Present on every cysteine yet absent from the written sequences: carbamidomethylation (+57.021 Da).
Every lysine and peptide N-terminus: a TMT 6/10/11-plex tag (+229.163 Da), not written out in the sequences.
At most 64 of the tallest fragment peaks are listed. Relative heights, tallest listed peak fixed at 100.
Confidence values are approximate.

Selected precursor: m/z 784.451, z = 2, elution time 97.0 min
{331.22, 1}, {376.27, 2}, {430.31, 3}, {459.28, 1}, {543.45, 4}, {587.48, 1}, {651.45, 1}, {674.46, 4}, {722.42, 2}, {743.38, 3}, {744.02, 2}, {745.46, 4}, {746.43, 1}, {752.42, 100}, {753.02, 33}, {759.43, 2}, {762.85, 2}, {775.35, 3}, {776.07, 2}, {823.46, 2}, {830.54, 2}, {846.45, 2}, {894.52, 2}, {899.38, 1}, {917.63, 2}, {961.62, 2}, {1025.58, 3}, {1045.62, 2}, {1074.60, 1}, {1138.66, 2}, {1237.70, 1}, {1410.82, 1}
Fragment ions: 376.27 is y1, 651.45 is y3, 722.42 is y4, 823.46 is y5, 894.52 is y6, 1025.58 is y7, 1138.66 is y8, 331.22 is b1, 430.31 is b2, 543.45 is b3, 674.46 is b4, 745.46 is b5, 846.45 is b6, 917.63 is b7, 1045.62 is b8, 775.35 is precursor-H2O++, 746.43 is b5 isotope
Rank 1: TVLMATAQM[Oxidation]K
Certainty: very high
PTMs: oxidation on M9 | Formula: C62[13C]8H124N14[15N]2O19S2 | Theoretical neutral mass: 1566.8879 Da | Bonds covered: 9 of 9

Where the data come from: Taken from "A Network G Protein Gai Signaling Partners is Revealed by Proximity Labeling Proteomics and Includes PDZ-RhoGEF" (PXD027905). In terms of species, the sample is from Homo sapiens. Digestion enzyme: trypsin. Spectra from Orbitrap Fusion, fragmentation method CID. Low-resolution MS/MS; allow 0.5 m/z on fragment masses.